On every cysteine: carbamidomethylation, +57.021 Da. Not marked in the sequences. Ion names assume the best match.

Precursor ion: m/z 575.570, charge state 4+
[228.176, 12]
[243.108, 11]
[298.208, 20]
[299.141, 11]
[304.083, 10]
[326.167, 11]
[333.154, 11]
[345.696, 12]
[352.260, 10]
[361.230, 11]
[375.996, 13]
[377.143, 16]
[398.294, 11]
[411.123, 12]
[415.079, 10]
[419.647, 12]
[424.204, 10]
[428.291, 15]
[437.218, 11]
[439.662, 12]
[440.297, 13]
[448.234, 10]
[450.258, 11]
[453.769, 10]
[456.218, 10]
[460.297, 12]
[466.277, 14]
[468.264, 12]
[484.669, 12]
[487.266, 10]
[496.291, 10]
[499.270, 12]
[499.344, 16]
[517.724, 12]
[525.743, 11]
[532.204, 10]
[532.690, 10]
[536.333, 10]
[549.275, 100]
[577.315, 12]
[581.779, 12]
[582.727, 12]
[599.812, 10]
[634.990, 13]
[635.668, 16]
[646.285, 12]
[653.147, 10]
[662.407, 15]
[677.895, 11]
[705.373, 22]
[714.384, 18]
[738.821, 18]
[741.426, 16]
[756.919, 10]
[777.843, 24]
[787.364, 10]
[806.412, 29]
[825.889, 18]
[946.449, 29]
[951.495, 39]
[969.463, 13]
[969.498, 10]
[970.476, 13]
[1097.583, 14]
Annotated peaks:
- y3 +SWR, 448.234
- y4 +T, 549.275
- y6 +GV, 705.373
- y7 +T, 806.412
- y8 +Y, 969.463
- y16³⁺, 634.990
- b3 +ILA, 298.208
Leading candidate: ILAVPVDKLHPFYTGVTSWR
Posterior probability: 90%
PTMs: none | Chemical formula: C110H167N27O27 | Calculated monoisotopic mass: 2298.2525 Da | Intensity explained: 22% | Cleavages seen: 7 of 19 | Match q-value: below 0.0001 | Protein match: Inorganic pyrophosphatase (ppa, Q9AC20) | Organism: Caulobacter vibrioides | Order not fixed by the main ion series: I1-A3, P5-F12, G15-V16, S18-R20

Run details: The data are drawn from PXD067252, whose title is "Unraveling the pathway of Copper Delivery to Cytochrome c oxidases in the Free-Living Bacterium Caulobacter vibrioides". The sample was obtained from Caulobacter vibrioides NA1000. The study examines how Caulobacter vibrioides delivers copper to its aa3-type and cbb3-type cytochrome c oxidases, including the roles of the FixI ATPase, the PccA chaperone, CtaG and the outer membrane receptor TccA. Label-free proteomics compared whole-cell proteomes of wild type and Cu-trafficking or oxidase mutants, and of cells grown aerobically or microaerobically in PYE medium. The sample: strain: NA1000; material: whole cells. Protease for the digest: trypsin. Recorded on timsTOF Pro.